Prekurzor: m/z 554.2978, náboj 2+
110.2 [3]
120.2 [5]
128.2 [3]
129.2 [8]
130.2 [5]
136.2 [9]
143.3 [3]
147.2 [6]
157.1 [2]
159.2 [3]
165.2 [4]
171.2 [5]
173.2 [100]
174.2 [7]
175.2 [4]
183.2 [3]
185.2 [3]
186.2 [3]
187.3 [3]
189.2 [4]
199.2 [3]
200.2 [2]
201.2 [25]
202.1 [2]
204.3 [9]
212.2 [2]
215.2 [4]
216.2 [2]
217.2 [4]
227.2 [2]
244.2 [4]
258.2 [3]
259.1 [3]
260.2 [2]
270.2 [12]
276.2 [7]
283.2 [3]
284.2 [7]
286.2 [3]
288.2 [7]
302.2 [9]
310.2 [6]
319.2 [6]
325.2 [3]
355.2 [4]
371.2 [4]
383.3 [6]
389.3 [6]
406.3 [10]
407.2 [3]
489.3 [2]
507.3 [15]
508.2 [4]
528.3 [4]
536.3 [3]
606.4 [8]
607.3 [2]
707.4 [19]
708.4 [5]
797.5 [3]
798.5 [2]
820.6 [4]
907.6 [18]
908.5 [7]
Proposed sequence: SISITVTSDGK, 99%
Formula: C46H82N12O19 | Monoisotopic mass: 1106.5819 Da | Mass error: -0.8 ppm | Explained intensity: 67% | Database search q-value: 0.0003 | Protein match: Apolipophorins (LOC408961, A0A7M7SQ18) | Organism: Apis mellifera | Stretches of unproven order: S1-I2
Peak assignments:
129.2	y1-18
147.2	y1
173.2	a2
183.2	b2-18
186.2	y2-18
201.2	b2
204.3	y2
270.2	b3-18
288.2	b3
302.2	y3-17
319.2	y3
383.3	b4-18
389.3	y4-17
406.3	y4
407.2	y4 13C
489.3	y5-18
507.3	y5
508.2	y5 13C
606.4	y6
607.3	y6 13C
707.4	y7
708.4	y7 13C
820.6	y8
907.6	y9
908.5	y9 13C

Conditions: The sample material stems from Apis mellifera. Hemolymph hemocytes pelleted, washed with EDTA-DPBS or EDTA-ABC, cell-surface shaving with trypsin 1 h at 37°C, supernatant further digested 16 h, Omix tip cleanup; nano LC (uPAC column) on Orbitrap Exploris 240, 60 min DDA shotgun. The sample: material: hemocytes; extract: cell-surface tryptic shaving peptides. enzyme=trypsin. The instrument was Orbitrap Exploris 240, and the fragmentation method was HCD. Expect fragment mass errors of up to 0.5 m/z.